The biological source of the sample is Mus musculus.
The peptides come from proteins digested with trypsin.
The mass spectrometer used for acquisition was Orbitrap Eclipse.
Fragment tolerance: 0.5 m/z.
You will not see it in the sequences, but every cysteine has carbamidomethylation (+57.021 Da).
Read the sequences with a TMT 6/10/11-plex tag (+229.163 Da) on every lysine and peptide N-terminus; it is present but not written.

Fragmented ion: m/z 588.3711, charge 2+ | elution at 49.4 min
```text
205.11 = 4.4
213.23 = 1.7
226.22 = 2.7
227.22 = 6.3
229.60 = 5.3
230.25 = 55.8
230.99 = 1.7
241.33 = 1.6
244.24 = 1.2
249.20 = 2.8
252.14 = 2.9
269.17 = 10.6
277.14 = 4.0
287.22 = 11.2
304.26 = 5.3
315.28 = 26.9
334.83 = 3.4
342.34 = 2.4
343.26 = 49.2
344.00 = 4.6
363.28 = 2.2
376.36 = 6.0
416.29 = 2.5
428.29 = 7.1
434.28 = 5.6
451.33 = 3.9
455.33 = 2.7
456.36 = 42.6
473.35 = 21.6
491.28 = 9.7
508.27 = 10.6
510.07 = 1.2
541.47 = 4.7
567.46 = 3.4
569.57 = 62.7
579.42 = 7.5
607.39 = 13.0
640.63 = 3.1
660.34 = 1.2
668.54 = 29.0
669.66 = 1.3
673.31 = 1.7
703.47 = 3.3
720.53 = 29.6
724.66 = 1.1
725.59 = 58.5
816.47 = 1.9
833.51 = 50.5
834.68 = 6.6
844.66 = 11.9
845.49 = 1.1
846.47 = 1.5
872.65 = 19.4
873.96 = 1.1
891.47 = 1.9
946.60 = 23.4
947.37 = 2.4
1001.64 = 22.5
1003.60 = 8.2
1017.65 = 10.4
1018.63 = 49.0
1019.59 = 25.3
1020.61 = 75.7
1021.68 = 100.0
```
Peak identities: {"287.22": "y2-NH3", "315.28": "a1", "343.26": "b1", "428.29": "a2", "434.28": "y3-NH3", "451.33": "y3", "456.36": "b2", "491.28": "y4-NH3", "508.27": "y4", "541.47": "a3", "569.57": "b3", "579.42": "prec-H2O^2", "607.39": "y5", "640.63": "a4", "668.54": "b4", "669.66": "b4 13C", "703.47": "y6-NH3", "720.53": "y6", "725.59": "b5", "833.51": "y7", "834.68": "y7 13C", "844.66": "a6", "872.65": "b6", "1001.64": "b7"}
Best match: LILVGFER - 99%
Formula: C53[13C]4H95N12[15N]O13
Intensity explained: 51%
Backbone bonds with an ion: 7 of 7
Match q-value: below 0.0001
Protein: Unconventional myosin-VIIb (Myo7b, Q99MZ6)
Protein positions: 808-815
Residues the ladder does not order: none